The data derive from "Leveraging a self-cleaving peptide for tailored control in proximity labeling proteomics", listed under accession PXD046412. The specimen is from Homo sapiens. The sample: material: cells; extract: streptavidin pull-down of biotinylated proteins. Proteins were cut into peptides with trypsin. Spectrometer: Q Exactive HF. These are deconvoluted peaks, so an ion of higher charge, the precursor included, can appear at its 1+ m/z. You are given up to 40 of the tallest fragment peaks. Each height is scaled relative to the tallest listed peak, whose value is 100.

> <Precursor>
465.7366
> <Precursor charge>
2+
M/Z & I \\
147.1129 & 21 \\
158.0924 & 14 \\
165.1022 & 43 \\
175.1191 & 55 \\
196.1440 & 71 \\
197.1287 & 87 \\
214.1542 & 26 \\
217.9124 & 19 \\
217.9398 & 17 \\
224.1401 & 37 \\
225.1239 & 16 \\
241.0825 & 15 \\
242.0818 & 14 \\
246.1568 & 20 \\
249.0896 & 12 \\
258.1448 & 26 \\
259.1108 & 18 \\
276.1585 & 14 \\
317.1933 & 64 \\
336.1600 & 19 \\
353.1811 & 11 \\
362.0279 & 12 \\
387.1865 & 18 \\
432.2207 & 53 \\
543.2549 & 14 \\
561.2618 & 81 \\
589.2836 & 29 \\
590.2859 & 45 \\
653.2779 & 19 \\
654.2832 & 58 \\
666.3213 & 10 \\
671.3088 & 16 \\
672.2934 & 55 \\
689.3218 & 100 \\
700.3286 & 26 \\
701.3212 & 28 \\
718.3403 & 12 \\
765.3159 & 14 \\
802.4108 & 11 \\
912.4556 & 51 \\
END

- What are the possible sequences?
  QLQEDAAR
Estimated confidence: firm
Runners-up: nothing close

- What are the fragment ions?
  175.12 (y1), 246.16 (y2), 317.19 (y3), 432.22 (y4), 561.26 (y5), 689.32 (y6), 802.41 (y7), 158.09 (y1-NH3), 543.25 (y5-H2O), 671.31 (y6-H2O), 672.29 (y6-NH3), 336.16 (y6-H2O 2+), 224.14 (b2-H2O), 225.12 (b2-NH3), 353.18 (b3-NH3), 214.15 (a2)

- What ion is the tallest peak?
  At m/z 689.3218: y6, corresponding to the last 6 residues (QEDAAR), charge 1+.

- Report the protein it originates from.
  Spectrin beta chain, non-erythrocytic 1 (SPTBN1, Q01082), residues 1862 to 1869.

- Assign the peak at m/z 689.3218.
  m/z 689.3218: y6, the last 6 residues (QEDAAR), charge 1+.

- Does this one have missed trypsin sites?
  It has none.